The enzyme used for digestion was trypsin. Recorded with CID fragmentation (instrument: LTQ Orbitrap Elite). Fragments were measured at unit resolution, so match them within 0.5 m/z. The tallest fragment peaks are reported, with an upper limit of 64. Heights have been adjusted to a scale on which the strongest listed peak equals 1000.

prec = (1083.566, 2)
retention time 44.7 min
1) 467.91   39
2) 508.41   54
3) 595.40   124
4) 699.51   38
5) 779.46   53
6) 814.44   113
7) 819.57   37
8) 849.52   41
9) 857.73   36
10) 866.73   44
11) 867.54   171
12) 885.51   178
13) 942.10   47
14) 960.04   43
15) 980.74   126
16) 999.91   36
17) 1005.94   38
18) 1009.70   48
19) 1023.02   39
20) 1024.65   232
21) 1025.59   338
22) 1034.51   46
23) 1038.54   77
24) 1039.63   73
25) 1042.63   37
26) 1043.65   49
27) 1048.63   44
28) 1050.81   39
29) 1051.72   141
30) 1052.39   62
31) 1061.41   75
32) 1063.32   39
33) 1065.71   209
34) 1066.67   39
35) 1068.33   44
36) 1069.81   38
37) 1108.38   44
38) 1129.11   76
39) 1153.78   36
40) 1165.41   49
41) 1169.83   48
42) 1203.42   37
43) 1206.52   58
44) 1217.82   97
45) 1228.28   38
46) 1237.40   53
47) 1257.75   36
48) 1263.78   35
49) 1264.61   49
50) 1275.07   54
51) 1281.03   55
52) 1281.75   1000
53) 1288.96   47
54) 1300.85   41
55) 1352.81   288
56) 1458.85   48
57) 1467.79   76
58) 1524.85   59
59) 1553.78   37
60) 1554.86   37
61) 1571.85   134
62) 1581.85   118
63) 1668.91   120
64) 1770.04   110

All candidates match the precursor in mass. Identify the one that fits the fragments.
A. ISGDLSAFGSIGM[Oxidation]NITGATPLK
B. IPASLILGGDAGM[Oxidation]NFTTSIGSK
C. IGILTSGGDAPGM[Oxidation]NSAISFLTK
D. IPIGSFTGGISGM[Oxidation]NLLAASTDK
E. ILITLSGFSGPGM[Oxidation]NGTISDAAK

Candidate C.

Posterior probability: 0.90
Alternative assignments: IGILTSGGDAP[Oxidation]GMNSAISFLTK, 0.05
Peak annotations (first sequence): 508.41 is y4, 595.40 is y5 +S, 779.46 is y7 +AI, 866.73 is y8 +S, 980.74 is y9 +N, 1281.75 is y12 +PGM[Oxidation], 1352.81 is y13 +A, 1467.79 is y14 +D, 1524.85 is y15 +G, 1581.85 is y16 +G, 1668.91 is y17 +S, 1770.04 is y18 +T, 942.10 is y19^2 +L, 699.51 is b8, 814.44 is b9 +D, 885.51 is b10 +A, 1039.63 is b12 +PG, 1300.85 is b14 +M[Oxidation]N, 1458.85 is b16 +SA, 1571.85 is b17 +I, 849.52 is y8-NH3, 1263.78 is y12-H2O, 1264.61 is y12-NH3, 867.54 is b10-H2O, 1553.78 is b17-H2O